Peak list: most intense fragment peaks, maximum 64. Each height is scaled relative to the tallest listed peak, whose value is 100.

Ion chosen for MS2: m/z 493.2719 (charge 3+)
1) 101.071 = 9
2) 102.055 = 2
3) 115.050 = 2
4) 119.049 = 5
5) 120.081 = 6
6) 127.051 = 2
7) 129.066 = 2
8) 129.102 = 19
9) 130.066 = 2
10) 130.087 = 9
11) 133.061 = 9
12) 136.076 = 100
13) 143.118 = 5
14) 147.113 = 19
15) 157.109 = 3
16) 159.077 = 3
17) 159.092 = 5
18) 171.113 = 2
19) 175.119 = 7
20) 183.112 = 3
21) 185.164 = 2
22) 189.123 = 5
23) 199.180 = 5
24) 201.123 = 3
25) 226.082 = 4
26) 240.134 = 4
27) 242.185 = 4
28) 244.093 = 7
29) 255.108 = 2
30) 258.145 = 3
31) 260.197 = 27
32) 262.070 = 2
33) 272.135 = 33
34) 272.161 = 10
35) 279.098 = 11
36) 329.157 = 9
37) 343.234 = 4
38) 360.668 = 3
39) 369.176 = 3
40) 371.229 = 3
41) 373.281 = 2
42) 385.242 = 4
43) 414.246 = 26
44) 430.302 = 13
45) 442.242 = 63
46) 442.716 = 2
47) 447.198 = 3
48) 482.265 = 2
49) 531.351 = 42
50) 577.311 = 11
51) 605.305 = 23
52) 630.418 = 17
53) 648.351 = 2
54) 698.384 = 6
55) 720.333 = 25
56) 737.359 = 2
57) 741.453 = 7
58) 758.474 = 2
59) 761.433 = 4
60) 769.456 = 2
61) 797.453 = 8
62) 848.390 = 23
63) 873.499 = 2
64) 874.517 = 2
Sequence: RN(deam)GLYDQVTGILK - confident, 99%
PTMs: deamidation on N2 | Chemical formula: C65H108N18O21 | Monoisotopic mass: 1476.7936 Da | Intensity explained: 84% | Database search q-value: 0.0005 | Protein: Probable NADH-dependent butanol dehydrogenase 2 (yugK, O05240) | Location: 44-56 | Taxon: Bacillus subtilis | Measured neutral mass: 1476.794 Da | Residues whose order the peaks leave open: R1-N2
Explained peaks: 101.071 imm. Q | 129.102 y1-H2O+ | 130.087 y1-NH3+ | 136.076 imm. Y | 143.118 int GL-CO | 147.113 y1+ | 159.077 int TG | 171.113 int GL | 183.112 int VT-H2O | 201.123 int VT | 240.134 int VTG-H2O | 242.185 y2-H2O+ | 244.093 int DQ | 255.108 b2-NH3+ | 258.145 int VTG | 260.197 y2+ | 272.135 b2+ | 272.161 int TGI | 279.098 int YD | 329.157 b3+ | 360.668 b6++ | 371.229 y7-NH3++ | 373.281 y3+ | 385.242 int TGIL | 414.246 a4+ | 430.302 y4+ | 442.242 b4+ | 531.351 y5+ | 577.311 a5+ | 605.305 b5+ | 630.418 y6+ | 720.333 b6+ | 741.453 y7-NH3+ | 758.474 y7+ | 848.390 b7+ | 873.499 y8+

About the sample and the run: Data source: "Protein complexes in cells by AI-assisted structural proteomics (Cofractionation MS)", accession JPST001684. This one is from Bacillus subtilis subsp. subtilis str. 168. The peptides come from proteins digested with trypsin. Note that the instrument was Q Exactive.